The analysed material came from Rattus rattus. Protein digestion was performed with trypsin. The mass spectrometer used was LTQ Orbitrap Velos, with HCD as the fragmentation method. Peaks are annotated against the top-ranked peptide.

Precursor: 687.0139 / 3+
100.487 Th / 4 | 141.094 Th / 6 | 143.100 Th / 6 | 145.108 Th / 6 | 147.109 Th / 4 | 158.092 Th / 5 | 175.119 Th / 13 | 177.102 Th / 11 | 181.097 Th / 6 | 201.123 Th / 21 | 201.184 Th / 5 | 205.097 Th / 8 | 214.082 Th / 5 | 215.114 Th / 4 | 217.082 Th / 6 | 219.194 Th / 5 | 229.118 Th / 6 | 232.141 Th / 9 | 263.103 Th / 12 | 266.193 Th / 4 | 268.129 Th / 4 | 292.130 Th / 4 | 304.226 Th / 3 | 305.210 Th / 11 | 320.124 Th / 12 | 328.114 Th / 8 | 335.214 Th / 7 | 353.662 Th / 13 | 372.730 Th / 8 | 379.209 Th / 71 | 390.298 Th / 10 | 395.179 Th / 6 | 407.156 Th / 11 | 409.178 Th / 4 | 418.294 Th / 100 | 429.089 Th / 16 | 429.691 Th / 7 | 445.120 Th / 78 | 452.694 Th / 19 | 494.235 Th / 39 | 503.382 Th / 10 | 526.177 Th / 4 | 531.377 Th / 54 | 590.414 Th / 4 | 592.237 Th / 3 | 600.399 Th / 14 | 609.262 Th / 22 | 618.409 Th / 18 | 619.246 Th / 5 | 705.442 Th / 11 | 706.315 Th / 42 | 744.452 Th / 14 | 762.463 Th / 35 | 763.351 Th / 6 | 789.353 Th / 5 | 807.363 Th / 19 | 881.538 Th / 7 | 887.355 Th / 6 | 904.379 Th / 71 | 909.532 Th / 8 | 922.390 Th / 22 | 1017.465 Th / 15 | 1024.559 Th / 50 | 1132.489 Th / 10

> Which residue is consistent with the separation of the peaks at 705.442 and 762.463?
Gap: 57.021 | Match: glycine (G) | Residue mass: 57.021

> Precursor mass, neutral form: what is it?
Computed: 2058.020 Da. Method: (m/z − 1.00728) × 3.

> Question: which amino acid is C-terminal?
R, arginine.

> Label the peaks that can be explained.
175.119 y1 +R | 232.141 y2 +G | 379.209 y3 +F | 494.235 y4 +D | 609.262 y5 +D | 706.315 y6 +P | 353.662 y6++ | 807.363 y7 +T | 922.390 y8 +D | 418.294 b1 +(+304.21)-L | 531.377 b2 +L | 618.409 b3 +S | 705.442 b4 +S | 762.463 b5 +G | 909.532 b6 +F | 1024.559 b7 +D | 158.092 y1-NH3 | 215.114 y2-NH3 | 592.237 y5-NH3 | 789.353 y7-H2O | 395.179 y7-H2O++ | 904.379 y8-H2O | 452.694 y8-H2O++ | 1017.465 y9-H2O | 1132.489 y10-H2O | 600.399 b3-H2O | 744.452 b5-H2O | 390.298 a1 | 503.382 a2 | 590.414 a3 | 881.538 a6 | 177.102 internal GF-CO | 201.123 internal LS | 205.097 internal GF | 217.082 internal DT | 229.118 internal DI | 263.103 internal FD | 292.130 internal SGF | 320.124 internal GFD | 328.114 internal PDD | 407.156 internal SGFD | 305.210 tag ion

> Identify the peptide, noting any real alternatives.
(+304.21)-LLSSGFDIDTPDDFGR 99%

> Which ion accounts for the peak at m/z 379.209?
mz=379.209; ion=y3; description=the last 3 residues (FGR), charge 1+

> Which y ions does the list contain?
y1, y2, y3, y4, y5, y6, y7 and y8.

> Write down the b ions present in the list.
b1, b2, b3, b4, b5, b6 and b7.